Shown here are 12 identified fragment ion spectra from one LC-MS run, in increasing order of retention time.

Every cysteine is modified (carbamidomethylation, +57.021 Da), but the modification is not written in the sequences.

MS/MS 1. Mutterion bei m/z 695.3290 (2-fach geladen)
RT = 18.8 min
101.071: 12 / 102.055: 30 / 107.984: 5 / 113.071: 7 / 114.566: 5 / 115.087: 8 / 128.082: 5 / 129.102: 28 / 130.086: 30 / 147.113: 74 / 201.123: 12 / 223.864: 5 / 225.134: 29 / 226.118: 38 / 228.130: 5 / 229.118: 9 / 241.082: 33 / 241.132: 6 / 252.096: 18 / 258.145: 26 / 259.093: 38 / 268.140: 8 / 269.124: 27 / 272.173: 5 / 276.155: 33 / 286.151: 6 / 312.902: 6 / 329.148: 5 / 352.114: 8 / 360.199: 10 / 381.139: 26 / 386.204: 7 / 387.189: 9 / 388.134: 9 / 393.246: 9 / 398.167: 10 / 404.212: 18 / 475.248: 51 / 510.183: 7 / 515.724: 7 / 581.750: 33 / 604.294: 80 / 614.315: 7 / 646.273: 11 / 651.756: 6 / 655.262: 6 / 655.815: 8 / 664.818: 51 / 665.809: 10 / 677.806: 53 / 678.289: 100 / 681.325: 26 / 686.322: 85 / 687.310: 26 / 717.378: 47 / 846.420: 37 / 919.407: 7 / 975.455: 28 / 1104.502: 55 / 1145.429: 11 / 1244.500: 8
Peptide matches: {"QR[Deamidated]EEEIEAQEK": "very strong"}
Modified residues: citrullination on R2
Calculated mass: 1388.6420 Da
Precursor error: +1.1 ppm
Fragment ions:
ion	m/z
a1	101.071
immonium E	102.055
y1-H2O	129.102
y1-NH3	130.086
y1	147.113
int. EE-H2O	241.082
y2-H2O	258.145
int. EE	259.093
b2-H2O	268.140
b2-NH3	269.124
y2	276.155
b2	286.151
y3-H2O	386.204
y3-NH3	387.189
int. EEE	388.134
b3-NH3	398.167
y3	404.212
y4	475.248
y5	604.294
b5-H2O	655.262
precursor-H2O++	686.322
y6	717.378
y7	846.420
y8	975.455
y9	1104.502

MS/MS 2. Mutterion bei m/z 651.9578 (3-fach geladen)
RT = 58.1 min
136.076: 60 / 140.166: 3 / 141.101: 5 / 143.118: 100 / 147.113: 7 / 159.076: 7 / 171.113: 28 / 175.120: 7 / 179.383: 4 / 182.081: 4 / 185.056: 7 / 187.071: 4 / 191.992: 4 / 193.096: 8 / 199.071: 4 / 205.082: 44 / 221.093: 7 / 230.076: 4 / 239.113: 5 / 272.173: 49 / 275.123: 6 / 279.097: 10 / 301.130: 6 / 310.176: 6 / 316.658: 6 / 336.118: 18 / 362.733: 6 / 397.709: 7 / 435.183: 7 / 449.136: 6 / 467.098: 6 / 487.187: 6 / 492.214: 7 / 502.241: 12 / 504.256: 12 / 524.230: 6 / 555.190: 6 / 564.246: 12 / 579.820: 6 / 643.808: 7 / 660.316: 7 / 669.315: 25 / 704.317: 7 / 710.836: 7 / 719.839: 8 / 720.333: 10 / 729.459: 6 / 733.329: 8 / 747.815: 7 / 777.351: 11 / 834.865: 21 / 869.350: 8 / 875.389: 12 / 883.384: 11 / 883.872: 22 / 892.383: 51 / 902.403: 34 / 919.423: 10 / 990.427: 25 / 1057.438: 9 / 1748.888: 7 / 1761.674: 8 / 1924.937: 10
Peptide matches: {"GLDDDTPLHDAANN[Deamidated]GHYK": "strong", "GLDDDTPLHDAAN[Deamidated]NGHYK": "very weak"}
Modified residues: deamidation on N14
Calculated mass: 1952.8500 Da
Precursor error: +0.8 ppm
Fragment ions for the leading candidate:
ion	m/z
immonium Y	136.076
a2	143.118
y1	147.113
int. DA-CO	159.076
b2	171.113
int. DA	187.071
int. NN[Deamidated]	230.076
int. HY	301.130
y2	310.176
y4	504.256
y10++	564.246
y12-H2O++	660.316
y12++	669.315
y13-H2O++	710.836
y13++	719.839
y6	733.329
y14++	777.351
y15++	834.865
y16-NH3++	883.872
y16++	892.383
y9	990.427

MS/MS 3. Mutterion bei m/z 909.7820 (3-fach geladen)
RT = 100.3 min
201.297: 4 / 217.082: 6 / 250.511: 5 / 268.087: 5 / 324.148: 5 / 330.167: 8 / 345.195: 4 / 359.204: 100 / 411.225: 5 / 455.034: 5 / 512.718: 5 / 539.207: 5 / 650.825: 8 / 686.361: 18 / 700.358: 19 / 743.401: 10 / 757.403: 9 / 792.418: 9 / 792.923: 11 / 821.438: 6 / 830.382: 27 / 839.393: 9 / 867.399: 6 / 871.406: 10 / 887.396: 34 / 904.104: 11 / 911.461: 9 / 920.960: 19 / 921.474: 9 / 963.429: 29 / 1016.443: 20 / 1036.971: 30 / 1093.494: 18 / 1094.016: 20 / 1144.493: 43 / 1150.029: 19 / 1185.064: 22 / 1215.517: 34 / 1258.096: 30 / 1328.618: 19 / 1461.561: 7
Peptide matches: {"LVSELLFHEHGHLAGAEGGGQGGDPSR": "strong"}
Modified residues: none
Calculated mass: 2726.3161 Da
Precursor error: +3.0 ppm
Fragment ions:
ion	m/z
int. SE	217.082
int. SEL	330.167
y3	359.204
b4-H2O	411.225
b12++	700.358
b14++	792.418
b14++ isotope	792.923
y9	830.382
y10	887.396
precursor-NH3+++	904.104
b17++	920.960
y20++	963.429
y11	1016.443
y21++	1036.971
y22++	1093.494
y13	1144.493
y23++	1150.029
b24++	1185.064
y14	1215.517
y25++	1258.096
y15	1328.618

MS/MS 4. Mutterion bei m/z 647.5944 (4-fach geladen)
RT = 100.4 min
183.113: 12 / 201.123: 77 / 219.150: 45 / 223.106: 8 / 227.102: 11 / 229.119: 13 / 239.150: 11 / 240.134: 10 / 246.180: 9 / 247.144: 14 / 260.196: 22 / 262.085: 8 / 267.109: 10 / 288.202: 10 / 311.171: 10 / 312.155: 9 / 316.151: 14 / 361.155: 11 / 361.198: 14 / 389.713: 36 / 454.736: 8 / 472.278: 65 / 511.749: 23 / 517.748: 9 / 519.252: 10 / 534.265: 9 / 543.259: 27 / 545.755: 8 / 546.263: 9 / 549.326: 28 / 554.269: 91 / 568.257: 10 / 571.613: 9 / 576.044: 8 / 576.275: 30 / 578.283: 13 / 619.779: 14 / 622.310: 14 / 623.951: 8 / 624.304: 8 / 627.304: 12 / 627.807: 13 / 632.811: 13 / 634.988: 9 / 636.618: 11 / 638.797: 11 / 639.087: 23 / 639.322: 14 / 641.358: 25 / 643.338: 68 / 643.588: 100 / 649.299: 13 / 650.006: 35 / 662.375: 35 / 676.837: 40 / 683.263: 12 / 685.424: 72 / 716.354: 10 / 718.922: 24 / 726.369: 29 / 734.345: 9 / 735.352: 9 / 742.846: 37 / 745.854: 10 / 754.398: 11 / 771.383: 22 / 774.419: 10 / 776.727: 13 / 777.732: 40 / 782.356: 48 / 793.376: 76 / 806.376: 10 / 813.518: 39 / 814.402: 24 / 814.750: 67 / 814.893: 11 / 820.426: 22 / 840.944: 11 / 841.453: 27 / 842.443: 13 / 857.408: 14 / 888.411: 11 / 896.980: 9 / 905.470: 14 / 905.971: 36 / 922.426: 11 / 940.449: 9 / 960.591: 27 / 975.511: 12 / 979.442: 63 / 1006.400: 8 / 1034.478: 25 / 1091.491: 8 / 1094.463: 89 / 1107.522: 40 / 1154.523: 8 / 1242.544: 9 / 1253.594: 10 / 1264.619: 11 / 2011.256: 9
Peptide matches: {"KQALAEHEDELPEHFKPSQLIK": "very strong"}
Modified residues: none
Calculated mass: 2586.3442 Da
Precursor error: +1.7 ppm
Fragment ions:
ion	m/z
b2-H2O	239.150
b2-NH3	240.134
y2	260.196
b3-NH3	311.171
b7++	389.713
y8-NH3++	472.278
b9++	511.749
b14+++	543.259
y9++	549.326
b10++	576.275
b11-NH3++	624.304
b11++	632.811
b16+++	634.988
int. PEHFK	639.322
b6	641.358
precursor-NH3++++	643.338
precursor-NH3++++ isotope	643.588
y11++	662.375
y6	685.424
y18+++	716.354
y12++	718.922
b13++	745.854
y13-H2O++	774.419
b20+++	776.727
y20+++	777.732
y7	813.518
b14++	814.402
y21+++	820.426
y14++	840.944
y15++	905.470
y8	960.591
b11	1264.619
Further peaks fit a co-eluting peptide: SLDGEGNFNWR (2+), giving b2 201.123, b3 316.151, y2 361.198, y4 622.310, y6 793.376, y8 979.442, y9 1094.463

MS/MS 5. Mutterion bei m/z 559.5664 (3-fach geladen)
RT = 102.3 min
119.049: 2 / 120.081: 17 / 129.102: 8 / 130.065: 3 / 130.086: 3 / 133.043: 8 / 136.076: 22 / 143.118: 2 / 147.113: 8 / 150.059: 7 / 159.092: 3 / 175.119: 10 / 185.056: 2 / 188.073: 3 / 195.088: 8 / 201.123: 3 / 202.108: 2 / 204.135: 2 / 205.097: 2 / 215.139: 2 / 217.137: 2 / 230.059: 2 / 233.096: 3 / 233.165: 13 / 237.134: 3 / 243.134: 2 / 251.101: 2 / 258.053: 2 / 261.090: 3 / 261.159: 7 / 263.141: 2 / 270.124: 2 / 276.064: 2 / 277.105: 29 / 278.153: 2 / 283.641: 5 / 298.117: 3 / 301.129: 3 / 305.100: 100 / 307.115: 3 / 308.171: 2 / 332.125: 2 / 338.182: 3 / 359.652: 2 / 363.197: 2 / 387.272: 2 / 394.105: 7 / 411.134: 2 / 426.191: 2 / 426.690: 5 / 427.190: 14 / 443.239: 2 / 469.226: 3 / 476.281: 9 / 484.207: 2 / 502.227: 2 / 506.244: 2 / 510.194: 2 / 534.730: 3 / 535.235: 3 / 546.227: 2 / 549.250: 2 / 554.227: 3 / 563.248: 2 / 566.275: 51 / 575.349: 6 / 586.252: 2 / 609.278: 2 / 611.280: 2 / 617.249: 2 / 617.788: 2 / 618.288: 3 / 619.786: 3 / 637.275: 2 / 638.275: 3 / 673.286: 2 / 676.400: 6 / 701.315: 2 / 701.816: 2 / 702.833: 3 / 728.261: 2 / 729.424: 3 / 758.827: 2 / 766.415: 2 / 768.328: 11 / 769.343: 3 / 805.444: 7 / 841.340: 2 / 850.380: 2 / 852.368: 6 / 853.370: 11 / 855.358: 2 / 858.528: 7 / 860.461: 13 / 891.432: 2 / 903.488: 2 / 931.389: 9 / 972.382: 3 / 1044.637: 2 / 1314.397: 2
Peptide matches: {"CN[Deamidated]YLGHYSDPMYR": "very strong"}
Modified residues: deamidation on N2
Calculated mass: 1675.6759 Da
Precursor error: +0.9 ppm
Fragment ions:
ion	m/z
a1	133.043
immonium Y	136.076
y1	175.119
b2-H2O	258.053
b2	276.064
y4++	283.641
int. LGH	308.171
y2	338.182
a3	411.134
y3	469.226
y8++	534.730
y8++ isotope	535.235
y4-NH3	549.250
y9++	563.248
y4	566.275
y10-NH3++	611.280
y10++	619.786
y11++	701.315
y11++ isotope	701.816
y12++	758.827
y6	768.328
y7	931.389

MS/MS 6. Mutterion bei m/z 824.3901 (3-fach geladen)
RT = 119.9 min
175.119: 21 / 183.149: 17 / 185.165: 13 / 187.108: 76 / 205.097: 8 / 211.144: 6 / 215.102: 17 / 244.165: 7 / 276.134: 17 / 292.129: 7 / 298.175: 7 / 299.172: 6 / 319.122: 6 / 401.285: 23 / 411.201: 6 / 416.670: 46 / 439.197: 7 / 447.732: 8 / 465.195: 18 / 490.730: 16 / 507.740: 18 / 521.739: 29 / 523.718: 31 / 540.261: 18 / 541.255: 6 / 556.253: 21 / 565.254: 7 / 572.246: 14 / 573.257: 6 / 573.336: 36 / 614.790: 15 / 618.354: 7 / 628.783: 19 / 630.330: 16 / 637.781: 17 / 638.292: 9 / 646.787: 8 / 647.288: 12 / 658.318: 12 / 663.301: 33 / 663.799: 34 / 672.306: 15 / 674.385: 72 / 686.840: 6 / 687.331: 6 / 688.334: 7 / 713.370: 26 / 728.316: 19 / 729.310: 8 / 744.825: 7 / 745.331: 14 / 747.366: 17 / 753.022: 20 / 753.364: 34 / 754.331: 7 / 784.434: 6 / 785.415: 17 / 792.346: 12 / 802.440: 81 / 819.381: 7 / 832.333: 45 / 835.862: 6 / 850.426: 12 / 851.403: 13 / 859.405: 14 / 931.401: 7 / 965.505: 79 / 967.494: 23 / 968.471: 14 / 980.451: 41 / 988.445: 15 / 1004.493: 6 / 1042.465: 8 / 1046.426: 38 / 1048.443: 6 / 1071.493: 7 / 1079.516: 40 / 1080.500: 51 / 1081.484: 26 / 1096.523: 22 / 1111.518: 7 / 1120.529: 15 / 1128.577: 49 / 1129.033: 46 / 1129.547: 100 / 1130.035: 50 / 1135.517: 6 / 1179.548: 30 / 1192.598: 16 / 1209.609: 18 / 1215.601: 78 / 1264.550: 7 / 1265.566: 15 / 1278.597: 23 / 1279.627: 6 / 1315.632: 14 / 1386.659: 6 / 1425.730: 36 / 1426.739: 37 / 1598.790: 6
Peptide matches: {"DVPSHSNHGDPLSYYQTGDIIR": "very strong"}
Modified residues: none
Calculated mass: 2470.1513 Da
Precursor error: -1.2 ppm
Fragment ions:
ion	m/z
y1	175.119
int. PL-CO	183.149
a2	187.108
int. PL	211.144
b2	215.102
int. YQ	292.129
int. PLS	298.175
y3	401.285
b10++	523.718
b11++	572.246
y5	573.336
b12++	628.783
b13-H2O++	663.301
b13-H2O++ isotope	663.799
b13++	672.306
y6	674.385
y12++	713.370
b14-H2O++	744.825
y20+++	753.022
y20+++ isotope	753.364
y7-H2O	784.434
y7-NH3	785.415
y7	802.440
y15-NH3++	859.405
b9	931.401
y8	965.505
y17++	968.471
b10	1046.426
y19-H2O++	1071.493
y19++	1080.500
y20-NH3++	1120.529
y9	1128.577
y20++	1129.033
y10	1215.601
y12	1425.730
y12 isotope	1426.739
Further peaks fit a co-eluting peptide: GFAYIEFSDKESVR (2+), giving b2 205.097, b3 276.134, b4 439.197, y5 618.354, y9 1096.523, y10 1209.609

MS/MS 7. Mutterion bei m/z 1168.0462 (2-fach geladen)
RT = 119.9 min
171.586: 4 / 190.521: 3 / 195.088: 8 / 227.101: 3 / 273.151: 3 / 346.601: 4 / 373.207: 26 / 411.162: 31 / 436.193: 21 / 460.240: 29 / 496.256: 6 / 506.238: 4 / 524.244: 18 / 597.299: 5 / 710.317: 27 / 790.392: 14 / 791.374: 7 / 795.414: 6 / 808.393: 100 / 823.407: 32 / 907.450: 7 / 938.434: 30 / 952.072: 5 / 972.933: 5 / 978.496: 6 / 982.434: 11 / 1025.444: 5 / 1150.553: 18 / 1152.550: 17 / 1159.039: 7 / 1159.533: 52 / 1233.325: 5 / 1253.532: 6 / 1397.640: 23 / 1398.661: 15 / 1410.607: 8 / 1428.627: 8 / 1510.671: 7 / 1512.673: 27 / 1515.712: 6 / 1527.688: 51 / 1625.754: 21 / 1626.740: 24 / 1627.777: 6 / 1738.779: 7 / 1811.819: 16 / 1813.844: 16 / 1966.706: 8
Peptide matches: {"HGTDLWIDNMSSAVPNHSPEK": "very strong"}
Modified residues: none
Calculated mass: 2334.0699 Da
Precursor error: +3.4 ppm
Fragment ions:
ion	m/z
b2	195.088
int. PE	227.101
y3	373.207
b4	411.162
int. PNHS	436.193
y4	460.240
b5-H2O	506.238
b5	524.244
y5	597.299
b6	710.317
y7-H2O	790.392
y7-NH3	791.374
a7	795.414
y7	808.393
b7	823.407
y8	907.450
b8	938.434
b18-H2O++	972.933
y9	978.496
y11	1152.550
precursor-H2O++	1159.039
precursor-NH3++	1159.533
b11-NH3	1253.532
y13	1397.640
b13-H2O	1410.607
b13	1428.627
b14-NH3	1510.671
y14	1512.673
b14	1527.688
y15	1625.754
b16	1738.779
y16	1811.819

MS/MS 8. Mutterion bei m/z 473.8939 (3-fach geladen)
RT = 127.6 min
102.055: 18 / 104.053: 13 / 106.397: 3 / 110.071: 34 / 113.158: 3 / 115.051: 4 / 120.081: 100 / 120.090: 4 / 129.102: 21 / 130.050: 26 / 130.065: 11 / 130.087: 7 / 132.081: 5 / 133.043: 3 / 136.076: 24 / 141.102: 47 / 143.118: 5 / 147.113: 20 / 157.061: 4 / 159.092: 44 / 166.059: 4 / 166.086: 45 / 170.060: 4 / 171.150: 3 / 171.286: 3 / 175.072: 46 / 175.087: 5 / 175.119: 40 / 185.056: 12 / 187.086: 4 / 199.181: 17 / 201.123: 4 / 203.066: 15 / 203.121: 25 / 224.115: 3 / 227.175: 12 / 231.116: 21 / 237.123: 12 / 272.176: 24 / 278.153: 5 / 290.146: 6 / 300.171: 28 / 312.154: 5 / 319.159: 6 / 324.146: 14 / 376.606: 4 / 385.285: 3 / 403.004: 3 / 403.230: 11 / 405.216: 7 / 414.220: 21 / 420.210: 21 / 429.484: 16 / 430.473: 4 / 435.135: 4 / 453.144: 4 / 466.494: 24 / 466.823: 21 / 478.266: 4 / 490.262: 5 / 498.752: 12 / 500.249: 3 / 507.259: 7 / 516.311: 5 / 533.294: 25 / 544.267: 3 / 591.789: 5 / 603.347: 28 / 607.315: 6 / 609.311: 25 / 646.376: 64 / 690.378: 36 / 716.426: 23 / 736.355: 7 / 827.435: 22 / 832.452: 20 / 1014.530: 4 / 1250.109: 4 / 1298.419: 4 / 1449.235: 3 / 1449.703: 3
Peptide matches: {"N[Deamidated]SGFWHSSLIDR": "very strong"}
Modified residues: deamidation on N1
Calculated mass: 1418.6579 Da
Precursor error: +1.4 ppm
Fragment ions:
ion	m/z
immonium H	110.071
immonium F	120.081
immonium W	159.092
a2	175.072
y1	175.119
b2-H2O	185.056
b2	203.066
y2	290.146
y3	403.230
y7-H2O++	405.216
y7++	414.220
y8-NH3++	498.752
y8++	507.259
y4	516.311
y5	603.347
y10++	609.311
y6	690.378
y7	827.435

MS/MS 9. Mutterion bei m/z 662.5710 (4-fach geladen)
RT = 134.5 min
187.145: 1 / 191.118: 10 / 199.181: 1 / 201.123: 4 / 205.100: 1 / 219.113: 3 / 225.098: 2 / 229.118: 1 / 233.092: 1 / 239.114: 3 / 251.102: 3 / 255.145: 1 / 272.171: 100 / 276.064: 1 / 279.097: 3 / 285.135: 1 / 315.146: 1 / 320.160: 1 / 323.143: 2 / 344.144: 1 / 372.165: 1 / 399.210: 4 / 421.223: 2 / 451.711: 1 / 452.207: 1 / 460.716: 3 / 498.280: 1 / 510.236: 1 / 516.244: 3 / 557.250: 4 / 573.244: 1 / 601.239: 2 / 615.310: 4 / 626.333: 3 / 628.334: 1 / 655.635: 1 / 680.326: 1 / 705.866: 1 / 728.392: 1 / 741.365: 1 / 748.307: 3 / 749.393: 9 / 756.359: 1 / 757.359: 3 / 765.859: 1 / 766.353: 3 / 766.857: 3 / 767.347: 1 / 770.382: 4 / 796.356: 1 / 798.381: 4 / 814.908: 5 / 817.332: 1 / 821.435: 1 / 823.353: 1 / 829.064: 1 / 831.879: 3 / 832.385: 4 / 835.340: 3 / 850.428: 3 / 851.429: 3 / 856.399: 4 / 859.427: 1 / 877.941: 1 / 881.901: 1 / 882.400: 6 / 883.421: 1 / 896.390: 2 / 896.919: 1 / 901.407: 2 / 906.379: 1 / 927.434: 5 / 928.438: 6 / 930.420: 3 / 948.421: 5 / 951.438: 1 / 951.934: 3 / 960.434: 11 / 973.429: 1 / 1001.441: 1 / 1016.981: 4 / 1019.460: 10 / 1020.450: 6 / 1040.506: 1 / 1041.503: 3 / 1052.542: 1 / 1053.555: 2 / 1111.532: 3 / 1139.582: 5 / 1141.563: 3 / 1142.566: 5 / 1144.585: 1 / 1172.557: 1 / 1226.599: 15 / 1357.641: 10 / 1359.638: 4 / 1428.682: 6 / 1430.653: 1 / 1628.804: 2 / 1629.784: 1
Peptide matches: {"YDGQHFSLAMSSNRPVEIVEDPR": "very strong"}
Modified residues: none
Calculated mass: 2646.2496 Da
Precursor error: +2.0 ppm
Fragment ions:
ion	m/z
int. SL	201.123
int. VE	229.118
a2	251.102
y2-NH3	255.145
y2	272.171
b2	279.097
int. HF	285.135
int. VED	344.144
int. HFS	372.165
b9++	510.236
y4	516.244
a5	573.244
b5	601.239
y5	615.310
y12++	705.866
y6	728.392
b6	748.307
y13++	749.393
y14++	814.908
b7-H2O	817.332
b7	835.340
y15++	850.428
b8-H2O	930.420
b8	948.421
b17-H2O++	951.438
b17-NH3++	951.934
b17++	960.434
b9-H2O	1001.441
b18++	1016.981
b9	1019.460
y9	1053.555
y14	1628.804

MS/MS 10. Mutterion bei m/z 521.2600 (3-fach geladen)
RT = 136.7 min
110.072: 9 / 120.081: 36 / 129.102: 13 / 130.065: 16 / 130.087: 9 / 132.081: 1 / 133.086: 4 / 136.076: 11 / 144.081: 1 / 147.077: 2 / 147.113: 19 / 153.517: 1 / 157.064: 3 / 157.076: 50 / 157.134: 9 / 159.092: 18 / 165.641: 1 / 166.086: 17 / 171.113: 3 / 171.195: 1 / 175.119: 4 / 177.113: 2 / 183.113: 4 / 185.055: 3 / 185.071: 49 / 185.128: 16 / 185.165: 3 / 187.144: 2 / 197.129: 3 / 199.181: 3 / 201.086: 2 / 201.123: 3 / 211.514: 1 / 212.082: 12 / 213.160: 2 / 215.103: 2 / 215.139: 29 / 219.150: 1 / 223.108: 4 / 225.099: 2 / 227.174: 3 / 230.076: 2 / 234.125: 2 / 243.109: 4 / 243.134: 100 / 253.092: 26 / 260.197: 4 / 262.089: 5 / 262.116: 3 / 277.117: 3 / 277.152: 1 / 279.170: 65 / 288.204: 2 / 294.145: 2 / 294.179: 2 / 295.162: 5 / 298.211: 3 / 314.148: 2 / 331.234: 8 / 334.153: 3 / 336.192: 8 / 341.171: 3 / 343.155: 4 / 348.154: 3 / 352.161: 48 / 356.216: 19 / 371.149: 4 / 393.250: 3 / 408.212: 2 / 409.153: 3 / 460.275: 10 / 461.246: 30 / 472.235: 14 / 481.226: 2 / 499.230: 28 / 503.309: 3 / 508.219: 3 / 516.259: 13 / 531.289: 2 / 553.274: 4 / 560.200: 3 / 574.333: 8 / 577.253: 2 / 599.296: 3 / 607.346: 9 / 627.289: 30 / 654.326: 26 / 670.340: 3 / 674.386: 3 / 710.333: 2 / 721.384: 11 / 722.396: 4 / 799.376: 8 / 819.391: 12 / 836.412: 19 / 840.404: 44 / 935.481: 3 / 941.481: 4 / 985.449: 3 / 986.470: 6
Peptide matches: {"DHVFQVN[Deamidated]NFEALK": "strong", "DHVFQVNN[Deamidated]FEALK": "very weak"}
Modified residues: deamidation on N7
Calculated mass: 1560.7573 Da
Precursor error: +0.6 ppm
Fragment ions for the leading candidate:
ion	m/z
immonium H	110.072
immonium F	120.081
y1-H2O	129.102
y1-NH3	130.087
y1	147.113
a2	225.099
b2	253.092
y2	260.197
b5++	314.148
y3	331.234
b3-H2O	334.153
int. FEA	348.154
b3	352.161
y4	460.275
b4	499.230
a5	599.296
y5	607.346
b5	627.289
y6	721.384
y7-NH3	819.391
y7	836.412
y8	935.481

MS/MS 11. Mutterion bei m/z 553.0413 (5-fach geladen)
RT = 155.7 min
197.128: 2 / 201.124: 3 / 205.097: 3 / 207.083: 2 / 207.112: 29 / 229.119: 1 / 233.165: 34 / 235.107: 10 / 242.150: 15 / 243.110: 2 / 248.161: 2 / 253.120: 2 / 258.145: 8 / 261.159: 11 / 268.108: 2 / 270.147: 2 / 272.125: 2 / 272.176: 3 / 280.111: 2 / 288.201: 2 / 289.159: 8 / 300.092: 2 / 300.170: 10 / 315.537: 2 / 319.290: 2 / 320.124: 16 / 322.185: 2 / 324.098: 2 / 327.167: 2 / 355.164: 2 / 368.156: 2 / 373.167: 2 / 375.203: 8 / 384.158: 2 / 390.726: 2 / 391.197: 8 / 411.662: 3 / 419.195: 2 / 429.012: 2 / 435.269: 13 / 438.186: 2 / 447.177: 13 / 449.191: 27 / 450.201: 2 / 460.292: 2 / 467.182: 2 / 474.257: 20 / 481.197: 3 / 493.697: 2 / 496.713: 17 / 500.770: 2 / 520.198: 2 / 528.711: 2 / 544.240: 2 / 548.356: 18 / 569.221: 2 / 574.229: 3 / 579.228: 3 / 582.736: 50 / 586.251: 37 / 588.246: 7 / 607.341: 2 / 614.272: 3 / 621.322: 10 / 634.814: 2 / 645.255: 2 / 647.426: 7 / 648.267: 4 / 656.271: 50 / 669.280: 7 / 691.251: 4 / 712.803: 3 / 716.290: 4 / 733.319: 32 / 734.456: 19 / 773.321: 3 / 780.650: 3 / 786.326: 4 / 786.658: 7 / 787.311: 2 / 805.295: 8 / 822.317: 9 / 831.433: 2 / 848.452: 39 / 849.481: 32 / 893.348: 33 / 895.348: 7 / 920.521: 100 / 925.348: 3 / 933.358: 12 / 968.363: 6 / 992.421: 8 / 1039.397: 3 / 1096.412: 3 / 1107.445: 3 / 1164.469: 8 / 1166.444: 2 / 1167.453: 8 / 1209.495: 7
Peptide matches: {"GLAYCETHYNQLFGDVCFHCNR": "very strong"}
Modified residues: only the fixed ones
Calculated mass: 2760.1632 Da
Precursor error: +2.5 ppm
Fragment ions:
ion	m/z
b3	242.150
int. GDV	272.125
y2	289.159
int. FGD	320.124
int. ETH	368.156
int. FGDV	419.195
y6++	447.177
y3	449.191
y7++	496.713
y4-NH3	569.221
y9-NH3++	574.229
y9++	582.736
y4	586.251
y10++	656.271
b11++	669.280
y5-NH3	716.290
y5	733.319
y18+++	786.326
y18+++ isotope	786.658
y6	893.348
y7	992.421
y8	1107.445
y9	1164.469
b10	1209.495

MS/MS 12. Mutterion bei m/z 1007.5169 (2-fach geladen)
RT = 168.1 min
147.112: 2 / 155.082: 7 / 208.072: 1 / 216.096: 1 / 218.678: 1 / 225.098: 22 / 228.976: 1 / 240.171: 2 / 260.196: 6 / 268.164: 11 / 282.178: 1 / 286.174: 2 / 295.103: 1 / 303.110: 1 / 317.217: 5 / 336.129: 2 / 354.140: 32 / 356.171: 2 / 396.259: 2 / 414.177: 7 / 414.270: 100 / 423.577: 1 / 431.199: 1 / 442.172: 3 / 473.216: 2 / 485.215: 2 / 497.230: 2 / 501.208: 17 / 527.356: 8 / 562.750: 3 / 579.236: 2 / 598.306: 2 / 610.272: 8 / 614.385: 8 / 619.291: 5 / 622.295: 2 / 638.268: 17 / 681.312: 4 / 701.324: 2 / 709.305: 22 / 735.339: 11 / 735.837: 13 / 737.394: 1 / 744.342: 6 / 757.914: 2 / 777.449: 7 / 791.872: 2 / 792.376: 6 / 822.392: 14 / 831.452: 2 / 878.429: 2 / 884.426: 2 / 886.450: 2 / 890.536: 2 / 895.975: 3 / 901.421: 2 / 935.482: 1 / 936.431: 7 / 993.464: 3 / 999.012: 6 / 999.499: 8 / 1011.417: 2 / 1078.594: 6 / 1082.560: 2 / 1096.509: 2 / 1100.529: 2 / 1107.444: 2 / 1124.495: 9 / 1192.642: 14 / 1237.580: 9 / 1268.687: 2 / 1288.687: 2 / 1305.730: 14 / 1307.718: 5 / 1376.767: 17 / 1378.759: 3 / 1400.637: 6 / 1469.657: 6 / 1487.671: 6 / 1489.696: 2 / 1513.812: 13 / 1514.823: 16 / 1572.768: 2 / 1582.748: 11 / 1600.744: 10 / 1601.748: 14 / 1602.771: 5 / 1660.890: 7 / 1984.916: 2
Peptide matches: {"SHEFHAINGMIYSLPGLK": "very strong"}
Modified residues: none
Calculated mass: 2013.0142 Da
Precursor error: +2.5 ppm
Fragment ions:
ion	m/z
y1	147.112
int. PG	155.082
b2	225.098
y2	260.196
int. LPG	268.164
int. NGM	303.110
y3	317.217
b3-H2O	336.129
b3	354.140
int. FHA	356.171
y4-H2O	396.259
int. HEF	414.177
y4	414.270
a4	473.216
int. EFHA	485.215
b9++	497.230
b4	501.208
y5	527.356
b10++	562.750
a5	610.272
y6	614.385
b11++	619.291
b5	638.268
a6	681.312
b6	709.305
b13-H2O++	735.339
b13-H2O++ isotope	735.837
b13++	744.342
y7	777.449
b14-H2O++	791.872
b14-NH3++	792.376
b7	822.392
y8	890.536
b8	936.431
b9	993.464
precursor-NH3++	999.012
y10	1078.594
b10	1124.495
y11	1192.642
b11	1237.580
y12-NH3	1288.687
y12	1305.730
y13	1376.767
b12	1400.637
b13-H2O	1469.657
b13	1487.671
y14	1513.812
y14 isotope	1514.823
a14	1572.768
b14-H2O	1582.748
b14	1600.744
b14 isotope	1601.748
y15	1660.890

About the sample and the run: Origin (species): Homo sapiens. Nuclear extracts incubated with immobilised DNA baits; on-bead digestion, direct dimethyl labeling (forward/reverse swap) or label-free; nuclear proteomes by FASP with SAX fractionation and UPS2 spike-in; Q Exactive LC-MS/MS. Conditions of this sample: material: peripheral blood mononuclear cell nuclear extract; treatment: none (nuclear proteome); extract: nuclear extract, FASP digest; method: label-free, SAX fractionation; fraction: SAX pH 5. Enzymatic digestion was performed using trypsin. Note that fragmentation was by HCD.